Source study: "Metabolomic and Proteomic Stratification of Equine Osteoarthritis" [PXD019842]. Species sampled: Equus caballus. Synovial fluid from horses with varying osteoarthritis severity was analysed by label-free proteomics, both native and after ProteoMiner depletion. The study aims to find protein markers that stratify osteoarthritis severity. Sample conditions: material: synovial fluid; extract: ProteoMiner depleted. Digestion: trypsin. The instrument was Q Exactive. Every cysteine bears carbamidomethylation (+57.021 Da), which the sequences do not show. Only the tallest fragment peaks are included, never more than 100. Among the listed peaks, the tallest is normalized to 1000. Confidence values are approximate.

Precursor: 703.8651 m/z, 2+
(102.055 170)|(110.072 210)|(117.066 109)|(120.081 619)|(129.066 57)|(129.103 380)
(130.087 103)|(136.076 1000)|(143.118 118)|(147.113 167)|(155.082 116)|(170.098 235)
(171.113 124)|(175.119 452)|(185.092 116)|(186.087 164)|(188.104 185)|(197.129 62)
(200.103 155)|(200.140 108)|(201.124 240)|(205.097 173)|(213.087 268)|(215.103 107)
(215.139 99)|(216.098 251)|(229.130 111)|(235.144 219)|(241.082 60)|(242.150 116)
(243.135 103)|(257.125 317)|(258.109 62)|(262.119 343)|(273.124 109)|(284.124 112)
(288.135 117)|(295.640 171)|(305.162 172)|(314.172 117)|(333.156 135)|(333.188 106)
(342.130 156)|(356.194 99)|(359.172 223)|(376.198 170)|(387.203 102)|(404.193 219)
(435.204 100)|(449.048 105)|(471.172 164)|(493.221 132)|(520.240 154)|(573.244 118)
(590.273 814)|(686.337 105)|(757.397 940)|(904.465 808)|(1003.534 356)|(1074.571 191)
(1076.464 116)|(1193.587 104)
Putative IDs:
- FGGAAVFPSQAQAR (prob. 0.99)
PTMs: none
Molecular formula: C63H95N19O18
Matched intensity: 41%
Backbone bonds with an ion: 7 of 13
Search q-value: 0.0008
Taxon: Equus caballus
Neutral mass: 1405.716 Da
Fragment assignments: 175.119 y1 | 757.397 y7 | 904.465 y8 | 1003.534 y9 | 1074.571 y10 | 205.097 b2 | 262.119 b3 | 333.156 b4 | 404.193 b5 | 229.130 y2-NH3 | 305.162 a4 | 376.198 a5 | 186.087 internal GGA | 200.103 internal GAA | 242.150 internal AAV | 257.125 internal GGAA | 120.081 imm. F